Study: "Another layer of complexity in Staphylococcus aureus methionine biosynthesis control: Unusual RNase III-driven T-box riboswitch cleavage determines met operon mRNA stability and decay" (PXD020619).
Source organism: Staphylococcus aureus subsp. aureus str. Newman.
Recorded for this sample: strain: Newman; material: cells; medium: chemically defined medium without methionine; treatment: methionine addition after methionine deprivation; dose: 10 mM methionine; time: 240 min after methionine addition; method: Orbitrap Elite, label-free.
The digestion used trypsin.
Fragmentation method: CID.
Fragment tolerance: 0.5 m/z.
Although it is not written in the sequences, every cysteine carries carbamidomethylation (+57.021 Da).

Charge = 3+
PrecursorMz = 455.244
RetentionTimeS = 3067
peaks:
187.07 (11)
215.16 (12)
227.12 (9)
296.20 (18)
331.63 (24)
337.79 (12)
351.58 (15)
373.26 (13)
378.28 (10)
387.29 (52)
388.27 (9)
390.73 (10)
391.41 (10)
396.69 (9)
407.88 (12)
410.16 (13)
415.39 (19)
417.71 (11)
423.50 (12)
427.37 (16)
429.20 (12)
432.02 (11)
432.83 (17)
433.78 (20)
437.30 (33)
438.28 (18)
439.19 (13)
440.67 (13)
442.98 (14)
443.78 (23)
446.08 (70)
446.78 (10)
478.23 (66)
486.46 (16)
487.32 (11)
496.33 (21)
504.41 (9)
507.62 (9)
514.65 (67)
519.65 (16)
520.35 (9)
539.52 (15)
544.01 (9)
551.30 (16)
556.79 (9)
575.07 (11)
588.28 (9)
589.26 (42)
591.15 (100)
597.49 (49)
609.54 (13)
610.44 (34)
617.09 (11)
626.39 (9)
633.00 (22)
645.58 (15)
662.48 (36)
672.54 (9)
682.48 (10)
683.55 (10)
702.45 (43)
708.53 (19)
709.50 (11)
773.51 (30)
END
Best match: KMLSEIAISDEK
ID confidence: 0.99
Competing matches: none found
PTMs: none
Intensity explained: 36%
Cleavages seen: 6 of 11
Neutral mass: 1362.710 Da
Peak labels: 391.41 y3 | 478.23 y4 | 591.15 y5 | 662.48 y6 | 331.63 y6²⁺ | 496.33 y9²⁺ | 373.26 b3 | 589.26 b5 | 702.45 b6 | 773.51 b7 | 387.29 b7²⁺ | 443.78 b8²⁺ or y8-H2O²⁺ | 609.54 b11²⁺ or y11-H2O²⁺